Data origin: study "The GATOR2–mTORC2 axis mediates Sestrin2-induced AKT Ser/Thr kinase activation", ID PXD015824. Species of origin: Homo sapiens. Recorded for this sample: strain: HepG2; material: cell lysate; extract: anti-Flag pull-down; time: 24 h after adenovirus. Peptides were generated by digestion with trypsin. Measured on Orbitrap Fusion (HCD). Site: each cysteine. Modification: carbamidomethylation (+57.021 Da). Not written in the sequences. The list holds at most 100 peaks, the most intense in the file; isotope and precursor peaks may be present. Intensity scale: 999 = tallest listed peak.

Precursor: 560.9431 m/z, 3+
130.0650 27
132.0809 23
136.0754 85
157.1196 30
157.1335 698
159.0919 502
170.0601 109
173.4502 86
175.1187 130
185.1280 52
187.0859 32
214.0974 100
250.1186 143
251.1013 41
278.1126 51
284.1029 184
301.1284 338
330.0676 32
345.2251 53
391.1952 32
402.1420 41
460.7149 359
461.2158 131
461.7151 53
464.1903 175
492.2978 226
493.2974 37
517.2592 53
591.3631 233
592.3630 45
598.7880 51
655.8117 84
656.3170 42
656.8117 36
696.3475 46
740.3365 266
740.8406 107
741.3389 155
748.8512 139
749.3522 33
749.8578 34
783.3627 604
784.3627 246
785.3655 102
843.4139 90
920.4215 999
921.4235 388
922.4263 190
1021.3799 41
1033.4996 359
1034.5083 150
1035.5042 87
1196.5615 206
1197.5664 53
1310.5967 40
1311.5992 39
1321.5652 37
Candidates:
1) AIWNYIHCMFGIR (high)
Mods: only the fixed ones | Molecular formula: C78H113N21O17S2 | Calculated monoisotopic mass: 1679.8065 Da | Explained intensity: 86% | Backbone bonds with an ion: 9 of 12 | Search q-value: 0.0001 | Taxon: Homo sapiens | Observed mass: 1679.807 Da
Labelled peaks:
m/z 920.42: y7
m/z 157.13: a2
m/z 783.36: y6
m/z 159.09: immonium W
m/z 921.42: y7 isotope
m/z 1033.50: y8
m/z 460.71: y7++
m/z 301.13: internal WN
m/z 740.34: y11-NH3++
m/z 784.36: y6 isotope
m/z 492.30: y4
m/z 1196.56: y9
m/z 922.43: y7 2nd isotope
m/z 464.19: internal WNY
m/z 741.34: y11-NH3++ 2nd isotope
m/z 1034.51: y8 isotope
m/z 250.12: internal NY-CO
m/z 748.85: y11++
m/z 461.22: y7++ isotope
m/z 175.12: y1
m/z 740.84: y11-NH3++ isotope
m/z 785.37: y6 2nd isotope
m/z 1035.50: y8 2nd isotope
m/z 136.08: immonium Y
m/z 655.81: y10++
m/z 461.72: y7++ 2nd isotope
m/z 345.23: y3
m/z 1197.57: y9 isotope
m/z 517.26: y8++
m/z 185.13: b2
m/z 598.79: y9++
m/z 278.11: internal NY
m/z 656.32: y10++ isotope
m/z 1310.60: y10
m/z 1311.60: y10 isotope
m/z 493.30: y4 isotope
m/z 749.86: y11++ 2nd isotope
m/z 749.35: y11++ isotope
m/z 391.20: internal NYI